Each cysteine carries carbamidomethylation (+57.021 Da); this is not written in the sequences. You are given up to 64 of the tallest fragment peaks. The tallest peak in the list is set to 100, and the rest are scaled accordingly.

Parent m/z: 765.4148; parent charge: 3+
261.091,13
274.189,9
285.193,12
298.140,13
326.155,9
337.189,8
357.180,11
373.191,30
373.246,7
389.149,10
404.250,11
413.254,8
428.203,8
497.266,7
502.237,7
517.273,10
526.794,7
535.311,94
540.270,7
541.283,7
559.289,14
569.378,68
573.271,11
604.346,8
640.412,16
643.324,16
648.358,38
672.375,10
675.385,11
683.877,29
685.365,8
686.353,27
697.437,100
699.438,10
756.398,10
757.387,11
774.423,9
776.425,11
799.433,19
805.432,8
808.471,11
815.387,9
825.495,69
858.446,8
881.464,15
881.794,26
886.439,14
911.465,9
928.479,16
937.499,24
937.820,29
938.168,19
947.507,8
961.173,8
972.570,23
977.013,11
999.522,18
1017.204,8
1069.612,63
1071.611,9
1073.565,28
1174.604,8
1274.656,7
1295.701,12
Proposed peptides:
1) ALMEQLLEAPEPFQGAPVVVR (firm)
Chemical formula: C104H168N26O30S; Monoisotopic mass: 2293.2140 Da; Cleavages seen: 12 of 20; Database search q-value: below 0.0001; Observed mass: 2293.223 Da
Peak labels:
ion	m/z
int(ME)	261.091
y2	274.189
y5^2+	285.193
int(EAP)	298.140
int(MEQ)	389.149
y8^2+	413.254
y10-NH3^2+	526.794
y10^2+	535.311
y5	569.378
b5	573.271
y6	640.412
y12^2+	648.358
y13^2+	683.877
b6	686.353
y7	697.437
b7	799.433
y8-NH3	808.471
y8	825.495
b8-NH3	911.465
b8	928.479
y9	972.570
b9	999.522
y10	1069.612
y12	1295.701

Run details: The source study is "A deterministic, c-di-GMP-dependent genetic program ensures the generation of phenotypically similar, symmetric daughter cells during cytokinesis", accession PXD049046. Sample species: Myxococcus xanthus. Conditions of this sample: material: cells; treatment: biotin 100 µM and cephalexin 35 µg/ml; time: 4 h; medium: 1% CTT liquid medium; extract: streptavidin enrichment of biotinylated proteins, on-bead tryptic digest. The digest was prepared with trypsin. Instrument = Orbitrap Exploris 480; fragmentation = HCD.